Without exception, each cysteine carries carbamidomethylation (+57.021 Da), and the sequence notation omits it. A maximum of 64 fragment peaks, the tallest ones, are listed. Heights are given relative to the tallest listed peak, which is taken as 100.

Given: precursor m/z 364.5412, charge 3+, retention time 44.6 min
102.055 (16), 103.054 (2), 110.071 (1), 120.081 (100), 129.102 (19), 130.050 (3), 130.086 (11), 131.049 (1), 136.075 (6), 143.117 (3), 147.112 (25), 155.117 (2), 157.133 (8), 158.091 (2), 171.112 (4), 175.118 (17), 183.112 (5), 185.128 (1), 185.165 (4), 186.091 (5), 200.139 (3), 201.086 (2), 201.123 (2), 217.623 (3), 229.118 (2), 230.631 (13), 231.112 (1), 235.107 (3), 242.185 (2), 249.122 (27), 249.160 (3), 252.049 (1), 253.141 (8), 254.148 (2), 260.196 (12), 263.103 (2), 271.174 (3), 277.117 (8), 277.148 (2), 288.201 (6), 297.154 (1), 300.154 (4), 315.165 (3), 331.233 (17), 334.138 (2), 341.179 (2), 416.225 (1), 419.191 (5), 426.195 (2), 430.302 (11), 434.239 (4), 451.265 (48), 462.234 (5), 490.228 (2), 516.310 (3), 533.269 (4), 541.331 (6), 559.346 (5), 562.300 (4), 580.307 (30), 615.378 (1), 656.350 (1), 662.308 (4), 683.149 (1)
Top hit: AKDFAEVAIK, probability 0.99
Modified residues: none
Chemical formula: C50H82N12O15
Precursor error: -0.4 ppm
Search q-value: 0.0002
Order not shown by the fragments: A1-K2
Identified fragments: F immonium 120.081, y1 147.112, y1-H2O 129.102, y3 331.233, E immonium 102.055, y2 260.196, y4 430.302, y1-NH3 130.086, int(AI-CO) 157.133, y5-H2O 541.331, b2-NH3 183.112, y5 559.346, b4 462.234, a4 434.239, b5 533.269, b6 662.308, int(VA) 171.112, int(AEV) 300.154, int(DF-CO) 235.107, b3 315.165, b2 200.139, int(VA-CO) 143.117, int(EV-CO) 201.123, int(AE) 201.086, int(DF) 263.103, int(DFA) 334.138, y2-H2O 242.185, int(EV) 229.118, b3-H2O 297.154, int(AI) 185.128

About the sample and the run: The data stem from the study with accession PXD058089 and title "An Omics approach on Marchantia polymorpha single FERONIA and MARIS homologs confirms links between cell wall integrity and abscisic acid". The specimen is from Marchantia polymorpha. Sample conditions: run type: fraction series; material: thallus with rhizoids; pooled conditions: Tak-1, Tak-2, Mpfer-1, Mpmri-1; extract: strong cation exchange fractionation; fraction: SCX fraction 8. The sample was digested using trypsin. Instrument: Q Exactive Plus; fragmentation: HCD.